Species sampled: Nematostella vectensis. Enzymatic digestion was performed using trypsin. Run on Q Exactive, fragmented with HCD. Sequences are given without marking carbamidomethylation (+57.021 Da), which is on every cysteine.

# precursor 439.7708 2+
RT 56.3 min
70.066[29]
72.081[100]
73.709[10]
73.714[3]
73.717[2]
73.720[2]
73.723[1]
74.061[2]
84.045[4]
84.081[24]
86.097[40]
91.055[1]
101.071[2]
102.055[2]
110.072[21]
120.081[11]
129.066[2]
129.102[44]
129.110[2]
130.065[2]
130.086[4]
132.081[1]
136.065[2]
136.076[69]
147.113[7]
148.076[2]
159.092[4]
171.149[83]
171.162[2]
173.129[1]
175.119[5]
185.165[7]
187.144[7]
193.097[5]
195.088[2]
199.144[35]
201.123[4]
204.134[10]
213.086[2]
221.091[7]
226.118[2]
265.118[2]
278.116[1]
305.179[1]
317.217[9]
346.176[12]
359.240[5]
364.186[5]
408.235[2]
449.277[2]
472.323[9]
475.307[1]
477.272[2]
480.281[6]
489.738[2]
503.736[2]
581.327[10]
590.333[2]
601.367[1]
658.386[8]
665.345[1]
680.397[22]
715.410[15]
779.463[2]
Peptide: VVVTYIGK (very high, 99%)
Chemical formula: C42H71N9O11
Mass error: -0.3 ppm
Intensity explained: 72%
Backbone bonds with an ion: 7 of 7
Species: Nematostella vectensis
Measured neutral mass: 877.527 Da
Peaks accounted for:
147.113,y1
204.134,y2
317.217,y3
480.281,y4
581.327,y5
680.397,y6
779.463,y7
199.144,b2
129.102,y1-18
130.086,y1-17
171.149,a2
173.129,int(VT-28)
201.123,int(VT)
265.118,int(TY)
346.176,int(VTY-18)
364.186,int(VTY)
477.272,int(VTYI)
72.081,immonium V
74.061,immonium T
84.081,immonium K-17
86.097,immonium L/I
136.076,immonium Y